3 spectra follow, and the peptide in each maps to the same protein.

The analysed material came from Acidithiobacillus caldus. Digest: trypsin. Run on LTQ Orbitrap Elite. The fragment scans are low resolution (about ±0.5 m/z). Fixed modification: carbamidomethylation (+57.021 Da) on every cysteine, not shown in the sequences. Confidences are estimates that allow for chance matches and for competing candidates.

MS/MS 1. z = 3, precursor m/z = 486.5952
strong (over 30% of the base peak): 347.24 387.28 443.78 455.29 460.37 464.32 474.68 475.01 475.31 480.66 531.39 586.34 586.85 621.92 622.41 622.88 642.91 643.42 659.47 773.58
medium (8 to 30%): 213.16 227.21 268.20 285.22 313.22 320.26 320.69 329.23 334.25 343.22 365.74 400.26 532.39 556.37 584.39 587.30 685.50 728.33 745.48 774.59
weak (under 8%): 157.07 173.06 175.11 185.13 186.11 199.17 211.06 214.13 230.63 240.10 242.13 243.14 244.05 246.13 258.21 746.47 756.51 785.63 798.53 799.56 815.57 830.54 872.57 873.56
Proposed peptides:
1) ERINATNQAIAEK [99%]
Fragment ions: 230.63 = y4++ | 268.20 = b2-H2O | 329.23 = y3-H2O | 334.25 = b6-H2O++ | 343.22 = b6++ | 347.24 = y3 | 387.28 = y7++ | 400.26 = b7++ | 443.78 = y12+++ | 460.37 = y4 | 464.32 = b8++ | 480.66 = p-H2O+++ | 531.39 = y5 | 532.39 = y5 M+1 | 556.37 = b10++ or a5 | 584.39 = b5 | 586.85 = y11++ | 659.47 = y6 | 685.50 = b6 | 756.51 = y7-NH3 | 773.58 = y7 | 774.59 = y7 M+1 | 799.56 = b7

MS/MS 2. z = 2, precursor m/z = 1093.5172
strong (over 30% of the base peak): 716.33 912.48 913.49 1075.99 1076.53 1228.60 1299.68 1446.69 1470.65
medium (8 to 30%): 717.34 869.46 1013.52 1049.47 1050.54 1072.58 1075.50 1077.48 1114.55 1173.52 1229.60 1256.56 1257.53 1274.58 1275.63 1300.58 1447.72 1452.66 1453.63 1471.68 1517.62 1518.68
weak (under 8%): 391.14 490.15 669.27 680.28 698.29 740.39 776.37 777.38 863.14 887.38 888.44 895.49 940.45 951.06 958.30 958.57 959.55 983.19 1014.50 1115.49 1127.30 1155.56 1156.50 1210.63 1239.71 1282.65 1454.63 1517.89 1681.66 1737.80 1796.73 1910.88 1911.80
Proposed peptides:
1) LGDYGYAFANTTPVPEVDEK [99%]
Fragment ions: 391.14 = y3 | 490.15 = y4 | 669.27 = b6 | 698.29 = y6-H2O | 716.33 = y6 | 717.34 = y6 M+1 | 740.39 = b7 | 869.46 = b8-H2O or y16++ | 887.38 = b8 | 895.49 = y8-NH3 | 912.48 = y8 | 913.49 = y8 M+1 | 940.45 = b9-H2O | 951.06 = y17++ | 958.57 = b9 | 959.55 = b9 M+1 | 1013.52 = y9 | 1014.50 = y9 M+1 | 1072.58 = b10 | 1114.55 = y10 | 1115.49 = y10 M+1 | 1155.56 = b11-H2O | 1156.50 = b11-NH3 | 1173.52 = b11 | 1210.63 = y11-H2O | 1228.60 = y11 | 1229.60 = y11 M+1 | 1256.56 = b12-H2O | 1274.58 = b12 | 1275.63 = b12 M+1 | 1282.65 = y12-NH3 | 1299.68 = y12 | 1300.58 = y12 M+1 | 1446.69 = y13 | 1447.72 = y13 M+1 | 1452.66 = b14-H2O | 1453.63 = b14-NH3 | 1454.63 = b14-NH3 M+1 | 1470.65 = b14 | 1471.68 = b14 M+1 | 1517.62 = y14 | 1737.80 = y16 | 1910.88 = b18 | 1911.80 = b18 M+1

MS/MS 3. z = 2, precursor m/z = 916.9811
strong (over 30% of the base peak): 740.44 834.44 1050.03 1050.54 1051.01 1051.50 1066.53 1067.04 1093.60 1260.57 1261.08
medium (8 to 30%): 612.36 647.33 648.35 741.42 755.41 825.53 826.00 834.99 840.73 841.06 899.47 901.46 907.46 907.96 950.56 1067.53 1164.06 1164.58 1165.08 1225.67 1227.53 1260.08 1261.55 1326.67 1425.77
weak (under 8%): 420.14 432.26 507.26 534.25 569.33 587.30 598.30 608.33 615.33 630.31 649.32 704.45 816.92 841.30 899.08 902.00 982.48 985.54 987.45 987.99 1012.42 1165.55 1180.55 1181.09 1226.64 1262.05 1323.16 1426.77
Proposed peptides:
1) KPGDLTQPLQFTVGNAF [98%]
Fragment ions: 507.26 = y5 | 608.33 = y6 | 612.36 = b6 | 740.44 = b7 | 741.42 = b7 M+1 | 755.41 = y7 | 834.44 = b16++ | 907.96 = p-H2O++ | 950.56 = b9 | 1093.60 = y10 | 1225.67 = b11 | 1226.64 = b11 M+1 | 1326.67 = b12 | 1425.77 = b13 | 1426.77 = b13 M+1

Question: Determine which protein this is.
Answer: Outer membrane protein assembly factor BamA (bamA, A0A1E7YJW5).

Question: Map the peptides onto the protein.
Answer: ERINATNQAIAEK (310-322), LGDYGYAFANTTPVPEVDEK (323-342), KPGDLTQPLQFTVGNAF (765-781).

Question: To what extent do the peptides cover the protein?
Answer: 50 of 781 residues, which is 6%.